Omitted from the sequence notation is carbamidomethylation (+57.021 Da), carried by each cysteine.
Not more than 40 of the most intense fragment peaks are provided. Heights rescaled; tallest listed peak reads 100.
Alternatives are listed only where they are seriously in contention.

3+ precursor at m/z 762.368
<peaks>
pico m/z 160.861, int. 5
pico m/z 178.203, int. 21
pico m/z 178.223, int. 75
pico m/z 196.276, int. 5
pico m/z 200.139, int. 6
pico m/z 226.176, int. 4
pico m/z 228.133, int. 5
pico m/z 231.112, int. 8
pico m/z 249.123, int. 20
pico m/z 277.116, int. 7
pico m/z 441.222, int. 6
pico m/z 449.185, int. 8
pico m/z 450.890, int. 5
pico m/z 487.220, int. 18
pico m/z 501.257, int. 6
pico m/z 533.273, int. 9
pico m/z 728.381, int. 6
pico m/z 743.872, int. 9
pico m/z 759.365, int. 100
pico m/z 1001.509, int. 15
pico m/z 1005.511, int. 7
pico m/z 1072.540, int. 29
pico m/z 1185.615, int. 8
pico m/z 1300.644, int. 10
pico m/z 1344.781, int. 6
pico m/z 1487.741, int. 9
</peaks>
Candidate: EFLDFFWDIAK(gg)PEQETR, 0.99
Modifications: a diglycine remnant of ubiquitin on K11; Calculated mass: 2284.0800 Da; Species: Homo sapiens; Stretches of unproven order: E1-F2, L3-F6, P12-E13, Q14-R17
Matched peaks: [(533.273, "y4"), (759.365, "y6"), (1001.509, "y7"), (501.257, "y7²⁺"), (1072.540, "y8"), (1185.615, "y9"), (1300.644, "y10"), (743.872, "y11²⁺"), (277.116, "b2"), (487.220, "b4-H2O"), (249.123, "a2"), (449.185, "internal FWD")]

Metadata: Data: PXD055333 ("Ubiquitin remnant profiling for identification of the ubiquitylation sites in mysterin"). The sample was prepared from Homo sapiens. Conditions of this sample: strain: HEK293T; material: cells; genotype: mysterin RING finger mutant (H4014N) overexpression; extract: K-ε-GG ubiquitin remnant peptide enrichment. Enzyme: trypsin. Instrument and fragmentation method: Orbitrap Fusion Lumos, HCD.